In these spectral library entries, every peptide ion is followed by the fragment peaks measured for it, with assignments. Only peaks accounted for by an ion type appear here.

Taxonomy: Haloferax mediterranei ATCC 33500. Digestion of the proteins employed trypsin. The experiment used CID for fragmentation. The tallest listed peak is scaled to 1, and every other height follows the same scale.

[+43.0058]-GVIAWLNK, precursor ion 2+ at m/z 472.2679
72.080   1.000 = imm(V)
86.093   0.527 = imm(L/I)
101.034   0.131 = b1
129.100   0.087 = y1-H2O
147.110   0.049 = y1
172.108   0.110 = a2
200.103   0.280 = b2
261.155   0.206 = y2
285.185   0.192 = a3
313.184   0.417 = b3
364.204   0.098 = y6-NH3²⁺
371.208   0.217 = int(IAW)
372.721   0.678 = y6²⁺
374.237   0.137 = y3
570.290   0.104 = b5
614.321   0.065 = y5-NH3
631.352   0.586 = y5
727.414   0.122 = y6-NH3
744.441   0.312 = y6
Probability correct: 0.90

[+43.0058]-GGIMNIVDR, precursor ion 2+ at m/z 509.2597
86.096   1.000 = imm(L/I)
101.033   0.184 = b1
104.052   0.157 = imm(M)
158.054   0.086 = b2
175.120   0.258 = y1
243.144   0.369 = a3
271.138   0.202 = b3
290.144   0.227 = y2
389.213   0.162 = y3
402.180   0.060 = b4
616.345   0.363 = y5
629.305   0.095 = b6
747.376   0.894 = y6
Probability correct: 0.85

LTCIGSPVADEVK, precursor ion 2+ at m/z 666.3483
72.079   0.137 = imm(V)
86.096   0.552 = imm(L/I)
129.102   0.092 = y1-H2O
187.143   0.576 = a2
189.106   0.175 = int(CI-CO)
197.128   0.308 = b2-H2O
215.138   0.915 = b2
217.101   0.121 = int(CI)
290.155   0.071 = a3
300.136   0.510 = b3-H2O
318.150   0.189 = b3
341.179   0.081 = int(GSPV)
375.227   0.257 = y3
403.235   0.400 = a4
431.232   0.189 = b4
488.255   0.099 = b5
498.772   0.102 = y10-H2O²⁺
559.274   0.092 = y11²⁺
561.289   0.240 = y5
657.338   0.309 = precursor-H2O²⁺
757.411   0.667 = y7
844.434   0.214 = y8
883.443   0.087 = y9-H2O
901.460   1.000 = y9
1014.536   0.185 = y10
1099.528   0.070 = y11-H2O
1117.546   0.405 = y11
1218.598   0.068 = y12
Probability correct: 0.99